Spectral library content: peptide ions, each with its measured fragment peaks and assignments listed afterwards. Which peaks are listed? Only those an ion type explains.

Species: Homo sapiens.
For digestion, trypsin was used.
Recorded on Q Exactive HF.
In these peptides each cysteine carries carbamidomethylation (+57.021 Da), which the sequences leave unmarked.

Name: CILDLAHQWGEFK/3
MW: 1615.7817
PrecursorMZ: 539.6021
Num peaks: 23
147.112 15 y1
159.091 8 imm. W
181.107 2 int(AH-CO)
187.070 2 int(GE)
209.102 2 int(AH)
246.127 100 a2
266.123 3 int(HQ)
274.121 9 b2
276.169 2 y2-H2O
294.182 25 y2
300.157 2 int(DLA)
322.187 2 int(LAH)
337.163 2 int(AHQ)
342.203 7 int(ILD)
423.227 1 y3
437.212 3 int(DLAH)
480.244 9 y4
502.230 2 b4
666.321 13 y5
777.357 6 y6-NH3
794.378 8 y6
931.444 11 y7
1002.475 6 y8
Probability correct: 99%

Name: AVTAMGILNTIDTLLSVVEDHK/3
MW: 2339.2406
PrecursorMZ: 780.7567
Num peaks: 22
147.113 16 y1
171.112 33 b2
254.149 36 b3-H2O
272.160 23 b3
284.170 26 y2
311.172 7 int(LNT-H2O)
325.186 28 b4-H2O
329.181 6 int(LNT)
343.197 16 b4
361.155 6 int(TAMG)
446.241 7 a5
456.229 14 b5-H2O
474.232 100 b5
528.237 12 y4
627.309 17 y5
726.377 7 y6
813.410 43 y7
926.496 29 y8
1140.619 16 y10
1255.650 38 y11
1368.730 17 y12
1469.793 11 y13
Probability correct: 99%

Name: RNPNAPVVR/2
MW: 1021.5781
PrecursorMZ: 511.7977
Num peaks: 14
157.109 10 y1-H2O
158.092 13 y1-NH3
175.119 100 y1
197.128 9 int(PV)
254.124 13 b2-NH3
257.160 11 y2-NH3
271.153 8 b2
503.273 10 precursor-NH3²⁺
541.348 8 y5
553.280 31 b5
749.408 14 b7
752.441 48 y7
848.472 15 b8
866.474 31 y8
Probability correct: 99%

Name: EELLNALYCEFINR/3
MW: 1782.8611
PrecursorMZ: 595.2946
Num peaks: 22
175.118 58 y1
186.087 12 int(NA)
199.180 51 int(LL-CO)
227.175 41 int(LL)
228.134 69 int(LN)
241.081 17 b2-H2O
259.092 21 b2
272.135 35 y2-NH3
289.160 35 y2
290.080 16 int(CE)
299.172 12 int(LNA)
324.098 10 int(YC)
341.217 16 int(LLN)
354.166 18 b3-H2O
372.175 12 b3
402.245 63 y3
437.145 13 int(CEF)
549.310 100 y4
670.338 47 b6
678.354 92 y5
838.385 96 y6
1001.449 71 y7
Probability correct: 99%